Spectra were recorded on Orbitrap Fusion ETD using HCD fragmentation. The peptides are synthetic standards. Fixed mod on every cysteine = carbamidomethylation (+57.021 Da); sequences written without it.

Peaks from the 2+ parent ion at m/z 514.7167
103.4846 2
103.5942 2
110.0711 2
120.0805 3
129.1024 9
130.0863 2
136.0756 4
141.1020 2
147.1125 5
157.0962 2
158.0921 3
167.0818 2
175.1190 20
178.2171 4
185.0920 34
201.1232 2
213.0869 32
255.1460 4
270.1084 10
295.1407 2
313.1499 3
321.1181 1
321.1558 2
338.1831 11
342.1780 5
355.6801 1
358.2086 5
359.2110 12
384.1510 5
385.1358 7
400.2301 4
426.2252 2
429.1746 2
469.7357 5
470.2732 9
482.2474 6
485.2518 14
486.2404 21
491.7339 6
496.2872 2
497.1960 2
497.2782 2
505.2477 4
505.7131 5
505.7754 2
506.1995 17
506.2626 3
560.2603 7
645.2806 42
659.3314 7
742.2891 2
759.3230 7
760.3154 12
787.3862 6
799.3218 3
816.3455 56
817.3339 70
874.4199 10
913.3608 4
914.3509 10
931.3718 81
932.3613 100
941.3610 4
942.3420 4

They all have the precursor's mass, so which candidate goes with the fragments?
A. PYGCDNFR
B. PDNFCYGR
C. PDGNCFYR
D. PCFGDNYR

C fits best. b and y ion matches: 2 for A, 4 for B, 10 for C and 3 for D.

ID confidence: very strong
Ions assigned:
- 120.08: imm(F)
- 136.08: imm(Y)
- 158.09: y1-NH3
- 175.12: y1
- 185.09: a2
- 213.09: b2
- 270.11: b3
- 321.16: y2-NH3
- 338.18: y2
- 384.15: b4
- 485.25: y3
- 505.71: precursor-H2O²⁺
- 506.20: precursor-NH3²⁺
- 645.28: y4
- 759.32: y5
- 799.32: y6-NH3
- 816.35: y6
- 913.36: y7-H2O
- 914.35: y7-NH3
- 931.37: y7